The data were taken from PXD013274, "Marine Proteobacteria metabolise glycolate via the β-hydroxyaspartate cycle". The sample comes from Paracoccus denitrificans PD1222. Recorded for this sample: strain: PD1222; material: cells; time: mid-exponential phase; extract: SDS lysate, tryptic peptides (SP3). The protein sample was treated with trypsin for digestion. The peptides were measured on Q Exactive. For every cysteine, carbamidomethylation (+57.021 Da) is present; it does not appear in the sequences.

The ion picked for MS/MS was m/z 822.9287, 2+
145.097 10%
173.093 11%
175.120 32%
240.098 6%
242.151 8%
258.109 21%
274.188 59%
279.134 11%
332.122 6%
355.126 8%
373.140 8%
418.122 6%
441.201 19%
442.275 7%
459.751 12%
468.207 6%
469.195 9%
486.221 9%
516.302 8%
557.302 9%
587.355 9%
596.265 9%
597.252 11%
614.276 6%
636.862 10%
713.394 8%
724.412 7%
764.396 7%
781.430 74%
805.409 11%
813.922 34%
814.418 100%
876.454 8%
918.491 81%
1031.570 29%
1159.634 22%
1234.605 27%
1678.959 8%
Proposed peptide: QEDLQIHGHAIEVR - 99%
Modifications: none
Precursor mass error: +3.0 ppm
Intensity explained: 80%
Cleavages seen: 10 of 13
Observed mass: 1643.843 Da
Assigned peaks:
814.418: precursor-NH3++
918.491: y8
781.430: y7
274.188: y2
813.922: precursor-H2O++
175.120: y1
1031.570: y9
1159.634: y10
258.109: b2
459.751: y8++
597.252: b5-NH3
636.862: y11++
486.221: b4
469.195: b4-NH3
587.355: y5
596.265: b5-H2O
373.140: b3
355.126: b3-H2O
242.151: internal LQ
724.412: y6
764.396: y7-NH3
240.098: b2-H2O
468.207: b4-H2O
614.276: b5